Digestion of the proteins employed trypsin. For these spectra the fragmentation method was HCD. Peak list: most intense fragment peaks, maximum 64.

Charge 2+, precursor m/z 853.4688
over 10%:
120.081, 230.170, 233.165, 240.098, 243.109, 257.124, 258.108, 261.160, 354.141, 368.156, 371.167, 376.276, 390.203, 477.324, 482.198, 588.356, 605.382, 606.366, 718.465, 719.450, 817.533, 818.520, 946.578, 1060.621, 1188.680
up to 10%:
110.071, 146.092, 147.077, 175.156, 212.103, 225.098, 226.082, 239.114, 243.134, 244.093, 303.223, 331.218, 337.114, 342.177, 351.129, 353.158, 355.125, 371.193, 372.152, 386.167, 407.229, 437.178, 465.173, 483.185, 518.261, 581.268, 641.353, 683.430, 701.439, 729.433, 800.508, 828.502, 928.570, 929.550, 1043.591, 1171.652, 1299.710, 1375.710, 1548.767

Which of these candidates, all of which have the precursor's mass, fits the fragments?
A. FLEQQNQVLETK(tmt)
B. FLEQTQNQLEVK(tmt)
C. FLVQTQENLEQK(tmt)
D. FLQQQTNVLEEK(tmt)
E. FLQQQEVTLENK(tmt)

Choice A, FLEQQNQVLETK(tmt). Matching the b and y ions to the spectrum gives 11 for A, 5 for B, 2 for C, 2 for D and 2 for E.

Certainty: high, 99%
Interpreted peaks: {"120.081": "Imm-F", "230.170": "tag ion", "233.165": "a2", "240.098": "internal EQ-18", "243.109": "internal QN", "243.134": "internal LE", "257.124": "internal QQ", "258.108": "internal EQ", "261.160": "b2", "342.177": "internal NQV", "368.156": "internal EQQ-18", "371.167": "internal QQN", "371.193": "internal LEQ", "376.276": "y1", "386.167": "internal EQQ", "390.203": "b3", "477.324": "y2", "518.261": "b4", "588.356": "y3-18", "606.366": "y3", "701.439": "y4-18", "719.450": "y4", "800.508": "y5-18", "818.520": "y5", "928.570": "y6-18", "929.550": "y6-17", "946.578": "y6", "1043.591": "y7-17", "1060.621": "y7", "1171.652": "y8-17", "1188.680": "y8", "1299.710": "y9-17"}